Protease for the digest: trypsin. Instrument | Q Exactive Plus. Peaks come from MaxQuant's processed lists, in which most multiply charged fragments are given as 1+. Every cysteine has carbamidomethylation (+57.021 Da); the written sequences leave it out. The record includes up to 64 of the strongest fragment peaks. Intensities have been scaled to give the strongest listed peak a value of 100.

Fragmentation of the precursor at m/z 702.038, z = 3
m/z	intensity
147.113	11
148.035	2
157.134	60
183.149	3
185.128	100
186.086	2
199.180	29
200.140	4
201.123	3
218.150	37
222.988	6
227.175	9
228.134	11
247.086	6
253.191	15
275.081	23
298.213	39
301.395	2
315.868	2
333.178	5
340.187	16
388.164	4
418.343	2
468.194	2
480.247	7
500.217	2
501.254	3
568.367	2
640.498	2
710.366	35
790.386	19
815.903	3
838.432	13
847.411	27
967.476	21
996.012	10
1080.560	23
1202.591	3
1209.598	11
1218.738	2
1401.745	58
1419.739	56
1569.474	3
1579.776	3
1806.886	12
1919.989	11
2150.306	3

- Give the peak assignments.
  147.113 is y1+, 218.150 is y2+, 333.178 is y3+, 480.247 is y4+, 838.432 is y7+, 967.476 is y8+, 1080.560 is y9+, 1209.598 is y10+, 1419.739 is y12+, 1579.776 is y13+, 790.386 is y13++, 847.411 is y14++, 1806.886 is y15+, 1919.989 is y16+, 996.012 is y17++, 185.128 is b2+, 298.213 is b3+, 200.140 is y2-H2O+, 201.123 is y2-NH3+, 157.134 is a2+, 199.180 is int(LL-CO), 227.175 is int(LL), 228.134 is int(LN), 247.086 is int(NC-CO), 275.081 is int(NC), 340.187 is int(PLE), 388.164 is int(LNC), 500.217 is int(CPLE), 501.254 is int(LLNC)

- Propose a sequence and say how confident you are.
  IALLNCPLEIEKTEFDAK, probability 0.99

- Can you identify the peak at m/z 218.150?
  m/z 218.150 = y2+; the last 2 residues (AK), charge 1+.

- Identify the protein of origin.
  Archaeal thermosome subunit (ths2, A0A060HGQ0), residues 246 to 263.

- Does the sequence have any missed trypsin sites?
  Missed after K12; count 1.